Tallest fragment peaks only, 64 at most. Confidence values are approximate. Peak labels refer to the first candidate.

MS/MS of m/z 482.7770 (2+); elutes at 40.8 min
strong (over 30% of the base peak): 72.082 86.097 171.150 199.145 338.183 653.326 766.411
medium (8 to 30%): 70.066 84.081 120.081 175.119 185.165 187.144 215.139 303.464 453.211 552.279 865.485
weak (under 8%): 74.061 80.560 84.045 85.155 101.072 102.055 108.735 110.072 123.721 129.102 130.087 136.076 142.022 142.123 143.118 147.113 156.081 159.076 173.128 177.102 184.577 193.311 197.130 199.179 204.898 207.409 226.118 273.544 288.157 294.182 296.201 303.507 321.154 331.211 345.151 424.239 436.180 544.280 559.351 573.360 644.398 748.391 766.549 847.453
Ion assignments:
immonium V: 72.08
immonium T: 74.06
immonium L/I: 86.10
immonium Y: 136.08
a2: 171.15
y1: 175.12
internal LT-CO: 187.14
internal LT-H2O: 197.13
b2: 199.15
internal LT: 215.14
y2-NH3: 321.15
y2: 338.18
y7-H2O(2+): 424.24
y3-NH3: 436.18
y3: 453.21
y4: 552.28
y5: 653.33
y6: 766.41
y7: 865.49
Putative peptide: VVLTVDYR (almost certain, 99%)
Chemical formula: C44H73N11O13
Calculated monoisotopic mass: 963.5389 Da
Explained intensity: 75%
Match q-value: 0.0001
Species: Drosophila melanogaster
Observed mass: 963.539 Da
Order taken from the database: none

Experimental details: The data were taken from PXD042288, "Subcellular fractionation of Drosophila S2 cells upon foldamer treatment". Organism(s): Drosophila melanogaster. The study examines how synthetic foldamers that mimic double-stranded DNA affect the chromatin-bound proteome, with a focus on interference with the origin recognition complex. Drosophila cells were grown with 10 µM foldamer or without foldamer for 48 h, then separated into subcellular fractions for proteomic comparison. Sample conditions: material: cultured cells; medium: Schneider's Drosophila medium; time: 48 h. Peptides were generated by digestion with trypsin. Spectra were recorded on Q Exactive HF using HCD fragmentation.